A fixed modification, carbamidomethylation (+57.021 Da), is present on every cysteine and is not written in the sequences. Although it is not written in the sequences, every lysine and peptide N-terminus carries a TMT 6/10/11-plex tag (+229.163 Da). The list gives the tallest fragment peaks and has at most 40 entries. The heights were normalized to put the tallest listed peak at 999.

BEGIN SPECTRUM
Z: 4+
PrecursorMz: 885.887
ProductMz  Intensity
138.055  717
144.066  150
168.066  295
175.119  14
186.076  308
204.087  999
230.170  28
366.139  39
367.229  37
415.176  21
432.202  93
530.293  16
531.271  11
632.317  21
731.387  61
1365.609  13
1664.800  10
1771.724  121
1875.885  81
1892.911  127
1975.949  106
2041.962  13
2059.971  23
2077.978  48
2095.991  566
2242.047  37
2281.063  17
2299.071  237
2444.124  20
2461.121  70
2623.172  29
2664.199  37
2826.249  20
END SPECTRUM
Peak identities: 175.12 -> y1, 432.20 -> y3, 531.27 -> y4, 632.32 -> y5, 731.39 -> y6, 367.23 -> b1, 530.29 -> b2, 415.18 -> y3-NH3, 138.06 -> HexNAc fragment, 144.07 -> HexNAc fragment, 168.07 -> HexNAc-2H2O, 186.08 -> HexNAc-H2O, 204.09 -> HexNAc, 366.14 -> HexHexNAc, 1892.91 -> Y0, 2095.99 -> Y1, 2242.05 -> Y1+Fuc, 2299.07 -> Y2, 2461.12 -> Y3, 2623.17 -> Y4, 230.17 -> whole tag
Peptide: HYTN(HexNAc5Hex3Fuc1)SSQDVTVPCR
Probability correct: 0.90
Runners-up: -
Modifications: an N-glycan of composition HexNAc5Hex3Fuc1 on N4
Calculated mass: 3539.5182 Da
Order taken from the database: T3-D8, P12-C13

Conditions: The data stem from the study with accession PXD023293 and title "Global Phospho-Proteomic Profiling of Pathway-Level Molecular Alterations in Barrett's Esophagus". Organism: Homo sapiens. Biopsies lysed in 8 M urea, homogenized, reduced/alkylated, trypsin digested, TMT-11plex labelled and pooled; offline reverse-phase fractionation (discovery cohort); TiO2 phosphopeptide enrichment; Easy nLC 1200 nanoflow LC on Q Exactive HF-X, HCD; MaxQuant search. Conditions of this sample: material: esophageal biopsy; multiplexed: Barrett's esophagus, paired adjacent normal and non-Barrett's control biopsies. Proteolysis was carried out with trypsin. The measurements were made on Q Exactive HF-X. Peaks come from MaxQuant's processed lists, in which most multiply charged fragments are given as 1+.